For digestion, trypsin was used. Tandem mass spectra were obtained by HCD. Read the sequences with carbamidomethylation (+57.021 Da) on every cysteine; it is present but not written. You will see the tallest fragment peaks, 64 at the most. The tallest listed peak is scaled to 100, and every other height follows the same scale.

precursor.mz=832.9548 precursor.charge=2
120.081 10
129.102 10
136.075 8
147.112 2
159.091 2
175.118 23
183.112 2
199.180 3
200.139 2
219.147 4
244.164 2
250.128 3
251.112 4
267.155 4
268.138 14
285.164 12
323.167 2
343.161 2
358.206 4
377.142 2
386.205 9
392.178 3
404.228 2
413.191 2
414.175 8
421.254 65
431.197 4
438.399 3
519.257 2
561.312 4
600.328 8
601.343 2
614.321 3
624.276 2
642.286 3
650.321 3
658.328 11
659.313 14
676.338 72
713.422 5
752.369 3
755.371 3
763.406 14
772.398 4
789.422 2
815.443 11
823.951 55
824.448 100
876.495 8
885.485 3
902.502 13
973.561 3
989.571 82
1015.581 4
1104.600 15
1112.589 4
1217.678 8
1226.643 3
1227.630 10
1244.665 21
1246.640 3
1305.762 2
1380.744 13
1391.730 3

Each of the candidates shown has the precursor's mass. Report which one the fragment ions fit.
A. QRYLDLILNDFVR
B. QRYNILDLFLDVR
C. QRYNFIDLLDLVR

Choice A (QRYLDLILNDFVR).

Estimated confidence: 0.99
Fragment assignments: 120.081 imm F | 136.075 imm Y | 175.118 y1 | 267.155 b2-H2O | 268.138 b2-NH3 | 285.164 b2 | 343.161 int(LND) | 377.142 int(NDF) | 386.205 b6-H2O 2+ | 392.178 int(YLD) | 404.228 y3-NH3 | 421.254 y3 | 431.197 b3-NH3 | 519.257 y4-NH3 | 561.312 b4 | 614.321 b10-NH3 2+ | 650.321 y5 | 658.328 b5-H2O | 659.313 b5-NH3 | 676.338 b5 | 763.406 y6 | 772.398 b6-NH3 | 789.422 b6 | 823.951 precursor-H2O 2+ | 824.448 precursor-NH3 2+ | 876.495 y7 | 885.485 b7-NH3 | 902.502 b7 | 989.571 y8 | 1015.581 b8 | 1104.600 y9 | 1217.678 y10 | 1226.643 b10-H2O | 1227.630 b10-NH3 | 1244.665 b10 | 1380.744 y11 | 1391.730 b11